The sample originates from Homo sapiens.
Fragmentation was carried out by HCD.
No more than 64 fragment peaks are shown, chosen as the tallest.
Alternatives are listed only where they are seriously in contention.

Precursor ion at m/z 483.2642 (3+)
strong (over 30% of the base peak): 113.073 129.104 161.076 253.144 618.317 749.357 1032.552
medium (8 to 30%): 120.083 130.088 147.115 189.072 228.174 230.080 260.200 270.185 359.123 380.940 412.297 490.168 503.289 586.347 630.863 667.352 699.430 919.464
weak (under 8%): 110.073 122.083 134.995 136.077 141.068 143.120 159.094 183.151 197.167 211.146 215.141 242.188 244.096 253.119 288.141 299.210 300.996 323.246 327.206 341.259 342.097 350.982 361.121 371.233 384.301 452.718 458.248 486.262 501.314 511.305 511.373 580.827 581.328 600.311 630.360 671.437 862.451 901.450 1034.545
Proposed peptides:
  MRKLGLMDNEIK (confidence 90%)
Mods: none
Formula: C61H110N18O18S2
Precursor error: +1.4 ppm
Bond coverage: 9 of 11
Protein: Tumor necrosis factor receptor superfamily member 10B (TNFRSF10B, O14763)
Measured neutral mass: 1446.771 Da
Stretches of unproven order: M1-R2, N9-E10
Peak labels: y1-H2O (129.104), y1-NH3 (130.088), y1 (147.115), y2-H2O (242.188), y2 (260.200), int. KLG (299.210), int. DNE (359.123), int. MDN (361.121), y3-H2O (371.233), int. KLGL (412.297), y4-NH3 (486.262), int. MDNE (490.168), y4 (503.289), y10++ (580.827), y10++ 13C (581.328), y5-H2O (600.311), y5 (618.317), y6 (749.357), y7 (862.451), y8-H2O (901.450), y8 (919.464), y9 (1032.552)